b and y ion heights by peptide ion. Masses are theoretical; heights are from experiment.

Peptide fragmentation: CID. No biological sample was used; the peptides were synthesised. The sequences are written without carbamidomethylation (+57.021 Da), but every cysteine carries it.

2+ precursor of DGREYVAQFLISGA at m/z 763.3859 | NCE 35
234.108 5 y3
329.157 4 b3
347.193 9 y4
458.199 3 b4
460.277 33 y5
533.751 14 b9^2+
590.293 45 b10^2+
607.345 33 y6
621.263 5 b5
646.835 100 b11^2+
677.362 2 y12^2+
690.351 65 b12^2+
705.872 58 y13^2+
718.862 90 b13^2+
720.331 35 b6
735.404 29 y7
791.368 20 b7
806.441 21 y8
905.509 3 y9
919.427 35 b8
1066.495 49 b9
1068.572 2 y10
1179.579 31 b10
1197.615 1 y11
1292.663 35 b11

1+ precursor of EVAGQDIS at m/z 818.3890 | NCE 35
300.155 1 b3
357.177 2 b4
462.219 2 y4
485.235 28 b5
519.241 7 y5
590.278 24 y6
600.262 16 b6
713.346 100 b7

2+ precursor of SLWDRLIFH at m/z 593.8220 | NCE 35
201.123 3 b2
303.145 46 y2
343.211 4 y5^2+
387.203 2 b3
416.229 6 y3
493.764 49 y7^2+
502.230 8 b4
516.287 2 b8^2+
529.313 3 y4
550.306 6 y8^2+
658.331 5 b5
685.414 22 y5
771.415 11 b6
800.441 11 y6
884.499 85 b7
986.521 20 y7
1031.567 100 b8

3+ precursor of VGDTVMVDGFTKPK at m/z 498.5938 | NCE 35
157.097 2 b2
244.166 1 y2
272.124 2 b3
339.203 2 y6^2+
373.172 3 b4
396.716 2 y7^2+
446.250 2 y8^2+
472.240 3 b5
473.308 3 y4
511.771 7 y9^2+
561.305 7 y10^2+
603.281 3 b6
611.829 10 y11^2+
620.377 1 y5
669.342 43 y12^2+
677.398 2 y6
697.853 100 y13^2+
792.425 3 y7

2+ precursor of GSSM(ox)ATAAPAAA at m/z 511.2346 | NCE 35
161.092 5 y2
329.182 95 y4
379.128 8 b4
400.219 84 y5
450.165 19 b5
471.256 57 y6
551.213 41 b6
572.304 24 y7
622.250 73 b7
643.341 8 y8
693.287 100 b8
790.376 5 y9
861.377 30 b10
932.414 5 b11

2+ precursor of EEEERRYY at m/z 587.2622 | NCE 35
182.081 6 y1
259.092 6 b2
329.177 92 y4^2+
345.145 8 y2
388.135 4 b3
393.698 88 y5^2+
415.194 35 b6^2+
458.220 65 y6^2+
496.725 94 b7^2+
501.246 19 y3
522.741 100 y7^2+
657.347 21 y4
673.279 4 b5

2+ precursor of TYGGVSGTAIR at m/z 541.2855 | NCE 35
175.119 12 y1
265.118 25 b2
288.203 5 y2
322.140 8 b3
359.240 6 y3
379.161 6 b4
380.719 3 y8^2+
409.230 4 y9^2+
460.288 34 y4
478.230 34 b5
490.762 12 y10^2+
517.309 32 y5
565.262 5 b6
604.341 97 y6
703.410 12 y7
723.331 5 b8
760.431 9 y8
794.368 3 b9
817.453 100 y9
907.452 5 b10

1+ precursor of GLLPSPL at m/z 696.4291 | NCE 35
229.155 27 y2
284.197 2 b3
316.187 2 y3
413.239 100 y4
468.282 13 b5
526.324 7 y5
565.334 1 b6

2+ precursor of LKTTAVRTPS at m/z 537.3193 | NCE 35
203.103 2 y2
242.186 24 b2
258.163 2 b5^2+
304.150 1 y3
315.682 1 y6^2+
343.234 4 b3
385.748 3 b7^2+
416.730 3 y8^2+
436.272 5 b8^2+
444.282 4 b4
460.251 11 y4
480.777 42 y9^2+
484.798 11 b9^2+
515.319 25 b5
559.320 15 y5
614.387 3 b6
630.357 10 y6
731.405 22 y7
770.488 5 b7
832.452 100 y8
871.536 7 b8
960.547 2 y9